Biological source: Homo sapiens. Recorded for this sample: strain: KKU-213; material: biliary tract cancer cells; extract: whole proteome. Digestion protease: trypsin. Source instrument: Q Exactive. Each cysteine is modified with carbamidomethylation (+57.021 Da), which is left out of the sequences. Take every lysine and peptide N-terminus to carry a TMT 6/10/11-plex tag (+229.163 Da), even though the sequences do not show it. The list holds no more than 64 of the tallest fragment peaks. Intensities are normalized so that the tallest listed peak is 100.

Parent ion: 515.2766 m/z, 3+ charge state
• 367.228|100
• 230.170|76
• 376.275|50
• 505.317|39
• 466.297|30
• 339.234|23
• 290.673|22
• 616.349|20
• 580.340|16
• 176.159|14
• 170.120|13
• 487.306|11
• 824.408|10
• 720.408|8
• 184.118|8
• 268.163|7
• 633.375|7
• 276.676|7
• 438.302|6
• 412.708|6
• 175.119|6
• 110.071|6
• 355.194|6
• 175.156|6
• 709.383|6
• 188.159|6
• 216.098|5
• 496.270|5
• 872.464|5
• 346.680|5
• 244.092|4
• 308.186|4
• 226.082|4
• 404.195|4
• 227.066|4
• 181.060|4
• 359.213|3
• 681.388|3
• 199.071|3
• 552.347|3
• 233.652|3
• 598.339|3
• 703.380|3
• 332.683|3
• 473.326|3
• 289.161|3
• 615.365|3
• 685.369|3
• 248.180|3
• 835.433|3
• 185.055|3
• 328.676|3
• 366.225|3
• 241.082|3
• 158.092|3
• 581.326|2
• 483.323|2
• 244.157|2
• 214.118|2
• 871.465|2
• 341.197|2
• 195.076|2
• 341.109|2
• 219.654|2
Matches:
* HVNEDSQEK, 99%
Formula: C59[13C]8H108N16[15N]2O23; Share of listed intensity explained: 80%; Backbone bonds with an ion: 8 of 8; Protein: DNA-directed RNA polymerase II subunit RPB1 (POLR2A, P24928); Precursor neutral mass: 1542.808 Da; Order not shown by the fragments: none
Ion assignments: imm. H (110.071), b(1)^2+ (184.118), int VN (214.118), int SQ (216.098), int NE-18 (226.082), intact tag (230.170), b(2)^2+ (233.652), int NE (244.092), y(2)-18^2+ (244.157), b(3)^2+ (290.673), y(3)-18^2+ (308.186), a(1) (339.234), b(4)-17^2+ (346.680), b(4)^2+ (355.194), b(1) (367.228), y(1) (376.275), b(5)-17^2+ (404.195), b(5)^2+ (412.708), a(2) (438.302), b(2) (466.297), y(2)-18 (487.306), y(2) (505.317), a(3) (552.347), b(3) (580.340), y(3)-18 (615.365), y(3)-17 (616.349), y(3) (633.375), a(4) (681.388), y(4)-17 (703.380), b(4) (709.383), y(4) (720.408), b(5) (824.408), y(5) (835.433)